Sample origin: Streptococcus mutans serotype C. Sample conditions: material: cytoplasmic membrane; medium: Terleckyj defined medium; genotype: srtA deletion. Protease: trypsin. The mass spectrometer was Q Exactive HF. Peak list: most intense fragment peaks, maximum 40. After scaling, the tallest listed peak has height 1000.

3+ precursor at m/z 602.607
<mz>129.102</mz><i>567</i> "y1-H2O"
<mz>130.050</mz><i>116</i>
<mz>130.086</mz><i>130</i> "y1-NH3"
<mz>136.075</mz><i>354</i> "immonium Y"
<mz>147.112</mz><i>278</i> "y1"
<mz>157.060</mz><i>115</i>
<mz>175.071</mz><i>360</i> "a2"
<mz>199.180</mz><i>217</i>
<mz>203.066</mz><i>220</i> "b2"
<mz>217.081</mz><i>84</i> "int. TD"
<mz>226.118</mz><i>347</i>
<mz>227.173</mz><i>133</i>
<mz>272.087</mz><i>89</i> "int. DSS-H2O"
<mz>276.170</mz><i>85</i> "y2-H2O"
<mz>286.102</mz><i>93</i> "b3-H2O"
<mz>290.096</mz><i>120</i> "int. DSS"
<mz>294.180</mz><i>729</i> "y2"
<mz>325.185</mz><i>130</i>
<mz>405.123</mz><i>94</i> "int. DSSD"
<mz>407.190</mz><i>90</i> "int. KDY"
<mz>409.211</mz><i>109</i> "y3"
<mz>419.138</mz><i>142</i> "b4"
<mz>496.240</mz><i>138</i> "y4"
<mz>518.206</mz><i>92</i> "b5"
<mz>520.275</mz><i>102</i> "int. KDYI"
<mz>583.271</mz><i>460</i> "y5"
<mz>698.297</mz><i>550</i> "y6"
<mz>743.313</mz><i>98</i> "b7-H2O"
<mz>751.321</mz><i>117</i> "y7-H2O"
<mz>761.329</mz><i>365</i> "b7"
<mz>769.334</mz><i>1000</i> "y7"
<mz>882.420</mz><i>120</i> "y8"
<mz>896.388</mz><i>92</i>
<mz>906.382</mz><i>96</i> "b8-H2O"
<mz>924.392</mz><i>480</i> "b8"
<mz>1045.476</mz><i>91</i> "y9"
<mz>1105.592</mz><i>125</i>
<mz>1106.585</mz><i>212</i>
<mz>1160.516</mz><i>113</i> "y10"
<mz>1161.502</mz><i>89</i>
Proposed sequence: DSTDVKDYIADSSDFK 0.99
Chemical formula: C77H116N18O32
Monoisotopic mass: 1804.8003 Da
Share of listed intensity explained: 82%
Cleavages seen: 13 of 15
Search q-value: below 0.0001
Source protein: MFS transporter (IGS65_006205, A0AAX1K0G0)
Observed mass: 1804.799 Da